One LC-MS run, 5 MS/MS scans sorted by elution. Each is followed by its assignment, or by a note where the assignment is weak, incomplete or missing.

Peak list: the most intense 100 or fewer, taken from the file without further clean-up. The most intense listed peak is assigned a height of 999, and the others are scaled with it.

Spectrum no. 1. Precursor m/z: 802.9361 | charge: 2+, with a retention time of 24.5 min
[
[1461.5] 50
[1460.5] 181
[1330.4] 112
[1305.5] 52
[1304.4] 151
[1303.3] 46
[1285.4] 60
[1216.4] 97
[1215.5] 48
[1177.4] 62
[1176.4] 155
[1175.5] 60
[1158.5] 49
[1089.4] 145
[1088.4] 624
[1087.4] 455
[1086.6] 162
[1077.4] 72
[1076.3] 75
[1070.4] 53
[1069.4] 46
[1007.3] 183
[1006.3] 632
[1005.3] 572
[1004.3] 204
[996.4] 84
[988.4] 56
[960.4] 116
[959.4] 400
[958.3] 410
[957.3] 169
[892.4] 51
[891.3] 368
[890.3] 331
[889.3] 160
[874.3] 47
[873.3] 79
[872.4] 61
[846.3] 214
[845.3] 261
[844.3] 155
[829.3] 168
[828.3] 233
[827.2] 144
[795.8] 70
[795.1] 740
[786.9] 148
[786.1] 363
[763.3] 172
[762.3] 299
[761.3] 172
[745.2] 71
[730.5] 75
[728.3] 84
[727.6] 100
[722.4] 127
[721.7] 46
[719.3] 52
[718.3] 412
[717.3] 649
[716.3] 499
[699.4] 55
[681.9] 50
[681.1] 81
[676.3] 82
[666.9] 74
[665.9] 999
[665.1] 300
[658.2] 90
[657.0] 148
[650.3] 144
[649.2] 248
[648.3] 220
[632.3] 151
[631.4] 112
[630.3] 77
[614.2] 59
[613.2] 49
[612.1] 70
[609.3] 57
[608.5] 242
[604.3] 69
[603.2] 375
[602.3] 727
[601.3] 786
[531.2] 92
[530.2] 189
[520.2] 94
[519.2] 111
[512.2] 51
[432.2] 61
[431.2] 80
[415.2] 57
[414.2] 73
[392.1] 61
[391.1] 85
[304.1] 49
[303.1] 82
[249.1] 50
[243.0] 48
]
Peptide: YINKEIQN(+0.98)AVQGVK (fairly high, 95%)
Peak annotations: a2 (249.1); y3 (303.1); b3 (391.1); y4-NH3 (414.2); y4 (431.2); y5-H2O (512.2); b4 (519.2); y5 (530.2); y6 (601.3); b5-H2O (630.3); b5-NH3 (631.4); b5 (648.3); y12^2 (665.1); y7-NH3 (699.4); y7 (716.3); b6 (761.3); y8 (844.3); b7-NH3 (872.4); b7 (889.3); y9 (957.3); b8 (1004.3); y10-NH3 (1069.4); y10 (1086.6)

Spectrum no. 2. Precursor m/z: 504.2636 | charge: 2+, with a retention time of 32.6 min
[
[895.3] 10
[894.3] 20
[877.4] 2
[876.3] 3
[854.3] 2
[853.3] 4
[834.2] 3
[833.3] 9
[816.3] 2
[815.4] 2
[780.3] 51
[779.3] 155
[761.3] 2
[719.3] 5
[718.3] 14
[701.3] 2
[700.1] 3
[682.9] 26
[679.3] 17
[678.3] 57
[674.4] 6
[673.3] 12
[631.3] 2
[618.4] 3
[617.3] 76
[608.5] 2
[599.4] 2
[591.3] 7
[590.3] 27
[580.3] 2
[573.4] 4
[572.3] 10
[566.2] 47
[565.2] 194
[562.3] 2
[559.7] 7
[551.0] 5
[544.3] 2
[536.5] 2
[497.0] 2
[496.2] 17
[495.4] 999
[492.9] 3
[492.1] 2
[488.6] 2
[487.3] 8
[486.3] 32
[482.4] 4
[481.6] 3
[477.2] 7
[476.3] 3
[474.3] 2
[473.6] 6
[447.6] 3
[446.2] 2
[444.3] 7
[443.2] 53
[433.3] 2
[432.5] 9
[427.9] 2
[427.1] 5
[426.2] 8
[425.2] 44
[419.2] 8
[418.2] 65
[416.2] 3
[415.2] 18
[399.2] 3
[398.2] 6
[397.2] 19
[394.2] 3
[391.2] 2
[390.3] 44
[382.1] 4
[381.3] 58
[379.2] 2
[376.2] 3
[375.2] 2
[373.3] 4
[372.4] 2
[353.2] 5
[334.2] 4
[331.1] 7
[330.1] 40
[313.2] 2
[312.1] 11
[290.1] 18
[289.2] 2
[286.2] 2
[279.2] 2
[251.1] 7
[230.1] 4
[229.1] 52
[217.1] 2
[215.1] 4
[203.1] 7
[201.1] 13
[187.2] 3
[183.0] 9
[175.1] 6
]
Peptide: IDTLFQDR (high, 99%)
Peak annotations: b2 (229.1); b3 (330.1); y6-H2O^2 (381.3); y6^2 (390.3); y3 (418.2); y3+i (419.2); b4-H2O (425.2); b4-H2O+i (426.2); b4 (443.2); b4+i (444.3); precursor-H2O^2 (495.4); y4 (565.2); y4+i (566.2); b5 (590.3); b5+i (591.3); y5 (678.3); y5+i (679.3); y6 (779.3); y6+i (780.3); y7 (894.3); y7+i (895.3)

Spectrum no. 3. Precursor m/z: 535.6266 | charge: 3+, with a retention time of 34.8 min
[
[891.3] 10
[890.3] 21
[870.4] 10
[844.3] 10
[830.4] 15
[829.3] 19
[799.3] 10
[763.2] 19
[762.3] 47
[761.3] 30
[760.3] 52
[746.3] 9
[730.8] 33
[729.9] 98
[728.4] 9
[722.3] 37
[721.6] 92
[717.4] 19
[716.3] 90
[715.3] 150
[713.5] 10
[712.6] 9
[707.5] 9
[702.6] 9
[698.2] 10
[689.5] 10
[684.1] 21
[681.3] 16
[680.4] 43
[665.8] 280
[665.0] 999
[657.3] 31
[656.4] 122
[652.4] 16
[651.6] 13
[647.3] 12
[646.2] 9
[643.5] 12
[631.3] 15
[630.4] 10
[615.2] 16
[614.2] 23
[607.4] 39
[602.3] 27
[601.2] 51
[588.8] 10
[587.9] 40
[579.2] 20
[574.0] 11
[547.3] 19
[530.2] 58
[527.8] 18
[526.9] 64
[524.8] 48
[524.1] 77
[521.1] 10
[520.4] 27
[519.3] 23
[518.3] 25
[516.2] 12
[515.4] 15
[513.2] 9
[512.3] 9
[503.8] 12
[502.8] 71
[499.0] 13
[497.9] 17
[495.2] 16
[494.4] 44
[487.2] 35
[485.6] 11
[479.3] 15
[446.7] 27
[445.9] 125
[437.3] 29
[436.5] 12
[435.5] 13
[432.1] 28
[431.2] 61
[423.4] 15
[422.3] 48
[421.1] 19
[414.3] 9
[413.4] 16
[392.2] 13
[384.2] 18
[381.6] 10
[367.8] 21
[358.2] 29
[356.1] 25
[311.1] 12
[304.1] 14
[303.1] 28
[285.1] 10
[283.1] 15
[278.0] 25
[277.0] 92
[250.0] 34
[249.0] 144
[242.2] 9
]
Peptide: YIN(+0.98)KEIQNAVQGVK (fairly high, 95%)
Peak annotations: a2 (249.0); b2 (277.0); y3 (303.1); y7^2 (358.2); y4 (431.2); b7^2 (445.9); y5 (530.2); b10^2 (587.9); y6 (601.2); y6+i (602.3); y12^2 (665.0); y7 (715.3); y7+i (716.3); y13^2 (721.6); b13^2 (729.9); b6 (762.3); b6+i (763.2); b7 (890.3); b7+i (891.3)

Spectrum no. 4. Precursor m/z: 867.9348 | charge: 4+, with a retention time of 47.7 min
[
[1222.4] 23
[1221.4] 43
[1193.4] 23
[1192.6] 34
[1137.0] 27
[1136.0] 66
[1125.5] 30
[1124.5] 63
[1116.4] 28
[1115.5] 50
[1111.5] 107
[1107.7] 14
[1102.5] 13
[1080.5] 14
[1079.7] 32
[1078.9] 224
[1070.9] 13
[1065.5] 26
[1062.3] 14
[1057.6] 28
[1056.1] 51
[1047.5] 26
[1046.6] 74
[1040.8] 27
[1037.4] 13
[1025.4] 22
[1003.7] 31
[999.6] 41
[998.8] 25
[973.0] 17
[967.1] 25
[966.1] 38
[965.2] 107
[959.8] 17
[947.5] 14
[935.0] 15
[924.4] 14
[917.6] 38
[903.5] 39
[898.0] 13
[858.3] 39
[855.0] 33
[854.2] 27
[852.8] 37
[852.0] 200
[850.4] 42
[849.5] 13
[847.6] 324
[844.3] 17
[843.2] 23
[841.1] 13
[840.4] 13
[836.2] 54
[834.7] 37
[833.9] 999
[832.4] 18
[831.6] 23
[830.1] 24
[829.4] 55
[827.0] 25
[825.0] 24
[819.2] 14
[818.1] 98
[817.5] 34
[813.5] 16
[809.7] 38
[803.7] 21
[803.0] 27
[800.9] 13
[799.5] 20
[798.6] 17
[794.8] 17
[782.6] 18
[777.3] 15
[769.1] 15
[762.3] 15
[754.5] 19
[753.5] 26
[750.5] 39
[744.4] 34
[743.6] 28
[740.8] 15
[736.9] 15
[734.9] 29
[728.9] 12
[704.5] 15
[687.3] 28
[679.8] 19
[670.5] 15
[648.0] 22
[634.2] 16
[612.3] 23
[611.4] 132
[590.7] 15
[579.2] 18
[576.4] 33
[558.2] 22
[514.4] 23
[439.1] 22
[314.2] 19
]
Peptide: HPPEN(+0.98)GKPNILNC(+57.02)YVTQFHPPHIEIQM(+15.99)LK (fairly high, 95%)
Peak annotations: b5-H2O (558.2); y10^2 (611.4); b14^2 (818.1); b8 (858.3); y15^2 (917.6); y24^3 (965.2); b18^2 (1056.1); y17^2 or y27^3 (1078.9); y28^3 (1111.5); y18^2 (1136.0); y19^2 (1192.6)

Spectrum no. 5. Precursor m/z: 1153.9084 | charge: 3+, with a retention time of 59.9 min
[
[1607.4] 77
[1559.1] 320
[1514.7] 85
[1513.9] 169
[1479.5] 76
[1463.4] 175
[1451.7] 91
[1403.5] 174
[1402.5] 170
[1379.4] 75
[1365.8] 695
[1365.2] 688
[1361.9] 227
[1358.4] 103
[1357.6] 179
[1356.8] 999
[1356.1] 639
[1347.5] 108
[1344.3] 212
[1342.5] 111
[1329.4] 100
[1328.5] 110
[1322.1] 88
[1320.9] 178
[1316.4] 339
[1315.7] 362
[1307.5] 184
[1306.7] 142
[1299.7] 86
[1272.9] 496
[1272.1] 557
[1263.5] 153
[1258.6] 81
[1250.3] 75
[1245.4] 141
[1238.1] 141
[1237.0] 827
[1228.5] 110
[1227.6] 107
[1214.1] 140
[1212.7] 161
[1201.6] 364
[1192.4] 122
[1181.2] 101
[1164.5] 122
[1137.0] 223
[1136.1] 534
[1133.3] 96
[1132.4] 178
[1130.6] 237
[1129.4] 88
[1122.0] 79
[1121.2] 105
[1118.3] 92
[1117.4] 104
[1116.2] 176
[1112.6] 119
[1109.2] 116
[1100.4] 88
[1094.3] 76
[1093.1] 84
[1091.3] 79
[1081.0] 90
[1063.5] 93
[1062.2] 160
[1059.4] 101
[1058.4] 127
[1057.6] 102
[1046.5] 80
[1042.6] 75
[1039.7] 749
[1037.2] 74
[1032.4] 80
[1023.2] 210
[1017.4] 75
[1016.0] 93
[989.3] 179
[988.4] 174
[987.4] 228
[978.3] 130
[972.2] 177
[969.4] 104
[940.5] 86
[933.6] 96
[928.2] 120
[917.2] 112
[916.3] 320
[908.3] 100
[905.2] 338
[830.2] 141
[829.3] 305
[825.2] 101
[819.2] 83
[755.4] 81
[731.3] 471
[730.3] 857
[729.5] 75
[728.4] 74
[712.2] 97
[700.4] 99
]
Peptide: DMGLQELAEQLQTTKEESGAVAAAASVPAQSTAR picked at isotope +1 (low, 50%) / DMGLQ(+0.98)ELAEQLQTTKEESGAVAAAASVPAQSTAR (very low, 15%) / DMGLQELAEQLQ(+0.98)TTKEESGAVAAAASVPAQSTAR (very low, 5%) / DMGLQELAEQ(+0.98)LQTTKEESGAVAAAASVPAQSTAR (very low, 5%)
Peak annotations (first sequence): b13^2 (729.5); y7 (730.3); y7+i (731.3); y8 (829.3); y8+i (830.2); y9 (916.3); y9+i (917.2); b9-H2O or y10-H2O (969.4); y10 or b9 (987.4); y11 (1058.4); y11+i (1059.4); y23^2 (1116.2); y12 (1129.4); b23^2 (1201.6); b11 (1228.5); y25^2 or b24^2 (1237.0); b25^2 (1272.1); y14 (1299.7); b26^2 (1315.7); b27^2 (1365.2)

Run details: Taxon: Mus musculus. The sample: strain: CD-1; material: seminal vesicle; health: orchidectomized; treatment: vehicle (corn oil); time: 5 days daily injection, 24 h after last dose. Enzymatic digestion was performed using trypsin. Data were collected on LTQ Orbitrap Velos. Fragment m/z values are accurate only to about 0.5.